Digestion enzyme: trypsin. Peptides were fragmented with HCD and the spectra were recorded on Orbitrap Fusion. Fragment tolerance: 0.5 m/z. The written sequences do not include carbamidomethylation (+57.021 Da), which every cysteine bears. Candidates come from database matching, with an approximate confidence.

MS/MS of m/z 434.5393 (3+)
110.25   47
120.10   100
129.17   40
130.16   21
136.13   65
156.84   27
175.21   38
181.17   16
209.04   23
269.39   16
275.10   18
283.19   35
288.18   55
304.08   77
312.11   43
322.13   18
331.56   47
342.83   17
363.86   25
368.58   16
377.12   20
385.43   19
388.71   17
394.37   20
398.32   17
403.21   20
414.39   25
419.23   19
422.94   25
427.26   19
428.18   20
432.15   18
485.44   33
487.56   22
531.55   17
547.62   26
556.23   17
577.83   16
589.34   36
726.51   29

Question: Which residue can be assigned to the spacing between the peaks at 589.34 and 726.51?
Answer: The match is histidine (H): gap 137.17, residue mass 137.06.

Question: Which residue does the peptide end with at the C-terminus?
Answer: It is arginine (R).

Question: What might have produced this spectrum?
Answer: FYQHHGIDER
Estimated confidence: confident, 99%
Could also be: none

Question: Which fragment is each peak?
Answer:
110.25,Imm-H
120.10,Imm-F
136.13,Imm-Y
175.21,y1
283.19,a2
304.08,y2
331.56,y8^3
363.86,y6^2
419.23,y3
432.15,y7^2
577.83,y9^2
589.34,y5
726.51,y6